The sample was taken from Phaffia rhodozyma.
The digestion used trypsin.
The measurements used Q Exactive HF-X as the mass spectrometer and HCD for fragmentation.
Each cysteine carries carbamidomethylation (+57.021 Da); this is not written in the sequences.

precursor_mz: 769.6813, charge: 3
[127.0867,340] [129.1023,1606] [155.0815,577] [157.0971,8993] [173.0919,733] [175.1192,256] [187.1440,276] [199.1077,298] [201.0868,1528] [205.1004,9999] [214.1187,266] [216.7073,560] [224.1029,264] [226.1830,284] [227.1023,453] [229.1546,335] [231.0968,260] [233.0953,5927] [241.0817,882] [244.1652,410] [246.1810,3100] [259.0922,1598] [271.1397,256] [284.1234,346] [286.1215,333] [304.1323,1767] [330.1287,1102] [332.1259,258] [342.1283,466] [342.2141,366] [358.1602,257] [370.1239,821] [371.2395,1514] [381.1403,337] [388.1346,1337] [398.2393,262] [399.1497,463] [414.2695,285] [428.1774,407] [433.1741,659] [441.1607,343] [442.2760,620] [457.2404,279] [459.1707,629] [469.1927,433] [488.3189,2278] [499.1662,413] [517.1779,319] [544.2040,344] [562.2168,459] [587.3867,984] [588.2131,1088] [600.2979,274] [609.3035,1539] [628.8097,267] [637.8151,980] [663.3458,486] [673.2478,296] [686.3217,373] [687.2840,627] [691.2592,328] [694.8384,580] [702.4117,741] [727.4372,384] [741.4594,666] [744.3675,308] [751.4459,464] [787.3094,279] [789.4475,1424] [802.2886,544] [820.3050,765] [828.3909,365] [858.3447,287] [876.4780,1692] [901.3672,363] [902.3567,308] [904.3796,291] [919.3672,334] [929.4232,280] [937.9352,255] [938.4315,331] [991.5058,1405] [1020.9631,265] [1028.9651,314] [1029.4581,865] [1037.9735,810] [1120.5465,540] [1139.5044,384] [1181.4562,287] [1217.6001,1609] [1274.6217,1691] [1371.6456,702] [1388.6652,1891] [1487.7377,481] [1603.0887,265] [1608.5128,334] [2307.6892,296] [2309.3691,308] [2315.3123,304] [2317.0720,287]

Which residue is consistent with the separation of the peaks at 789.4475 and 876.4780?
Taking the difference yields 87.0305, in agreement with serine (S), residue mass 87.0320.

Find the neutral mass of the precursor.
By the relation M = (m/z − 1.00728) × 3, M is 2306.022 Da.

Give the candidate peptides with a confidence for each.
1. TMAEEEEVNGPEDSSDVK(gg)KV, probability 90%
2. TMAEEEEVNGPEDSSDVKK(gg)V, probability 5%
The peaks do not settle the modification site.

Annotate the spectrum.
205.10 a2+, 233.10 b2+, 246.18 y2+, 488.32 y3+, 1388.67 y12+, 304.13 b3+, 876.48 y7+, 1274.62 y11+, 1217.60 y10+, 259.09 internal EE, 609.30 y10++, 201.09 internal AE, 371.24 internal K(gg)K, 789.45 y6+, 991.51 y8+, 388.13 internal EEE, 330.13 internal AEE, 587.39 y4+, 637.82 y11++, 241.08 internal EE-H2O, 1029.46 y18-NH3++, 370.12 internal EEE-H2O, 1037.97 y18++, 820.31 b7+, 702.41 y5+, 173.09 internal AE-CO, 1371.65 y12-NH3+, 433.17 b4+, 459.17 internal AEEE, 694.84 y12++, 155.08 internal GP, 802.29 b7-H2O+, 1120.55 y9+, 1487.74 y13+, 342.13 internal PED, 399.15 internal GPED, 562.22 b5+, 227.10 internal PE, 686.32 y12-NH3++, 342.21 internal VK(gg), 901.37 b8-H2O+, 284.12 internal GPE, 544.20 b5-H2O+, 127.09 internal GP-CO, 229.15 y2-NH3+, 919.37 b8+, 286.12 b3-H2O+, 938.43 y16++ iso1, 691.26 b6+, 517.18 internal EEEE, 1028.97 y18-H2O++, 744.37 y13++, 199.11 internal PE-CO, 673.25 b6-H2O+, 929.42 y16-NH3++, 457.24 internal DVK(gg), 600.30 y10-H2O++, 628.81 y11-H2O++, 214.12 internal VN, 231.10 internal EE-CO, 332.13 internal MAE, 358.16 internal EEV, 271.14 internal VNG, 937.94 y16++

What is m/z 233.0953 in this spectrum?
The identity of the m/z 233.0953 peak is b2+: the first 2 residues (TM), charge 1+.